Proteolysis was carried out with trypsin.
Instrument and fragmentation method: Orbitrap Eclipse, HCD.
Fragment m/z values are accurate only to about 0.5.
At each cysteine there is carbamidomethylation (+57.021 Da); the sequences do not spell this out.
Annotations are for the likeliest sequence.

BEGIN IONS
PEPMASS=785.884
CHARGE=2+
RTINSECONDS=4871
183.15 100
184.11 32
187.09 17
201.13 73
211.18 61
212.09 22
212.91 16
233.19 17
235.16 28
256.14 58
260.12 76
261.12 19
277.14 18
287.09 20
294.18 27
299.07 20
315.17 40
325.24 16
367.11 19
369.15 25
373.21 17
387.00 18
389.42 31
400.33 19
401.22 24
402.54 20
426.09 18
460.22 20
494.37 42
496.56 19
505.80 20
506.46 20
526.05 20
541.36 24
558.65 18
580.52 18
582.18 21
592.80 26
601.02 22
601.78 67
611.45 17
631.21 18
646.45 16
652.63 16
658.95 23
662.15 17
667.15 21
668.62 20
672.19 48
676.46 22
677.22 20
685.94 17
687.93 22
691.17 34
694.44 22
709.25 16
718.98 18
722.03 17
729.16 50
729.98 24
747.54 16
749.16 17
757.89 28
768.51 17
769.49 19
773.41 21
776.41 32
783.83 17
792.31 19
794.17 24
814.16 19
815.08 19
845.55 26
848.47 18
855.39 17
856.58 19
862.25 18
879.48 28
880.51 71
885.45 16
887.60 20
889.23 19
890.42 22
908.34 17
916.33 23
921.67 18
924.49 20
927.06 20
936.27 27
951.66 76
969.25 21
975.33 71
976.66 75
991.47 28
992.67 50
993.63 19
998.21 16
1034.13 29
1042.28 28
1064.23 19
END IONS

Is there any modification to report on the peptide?
No, nothing to report.

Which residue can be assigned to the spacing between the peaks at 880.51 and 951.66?
The spacing of 71.15 matches alanine (A), whose residue mass is 71.04.

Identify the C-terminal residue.
Residue: lysine (K).

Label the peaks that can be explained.
  294.18 y2 +FK
  494.37 y4 +SL
  694.44 y6 +SI
  880.51 y8 +GE
  951.66 y9 +A
  201.13 b2 +SL
  460.22 b4 +MQ
  691.17 b6 +CA
  277.14 y2-NH3
  676.46 y6-H2O
  183.15 b2-H2O
  776.41 prec-H2O²⁺

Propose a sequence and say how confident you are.
SLMQCAGESISLFK
Confidence: 0.99
Also possible: none

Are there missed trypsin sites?
There are none.

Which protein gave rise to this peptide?
Serine-protein kinase ATM (Atm, Q62388), residues 750 to 763.

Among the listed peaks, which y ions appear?
y2, y4, y6, y8 and y9.

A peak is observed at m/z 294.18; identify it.
Identity of m/z 294.18: y2 - the last 2 residues (FK), charge 1+.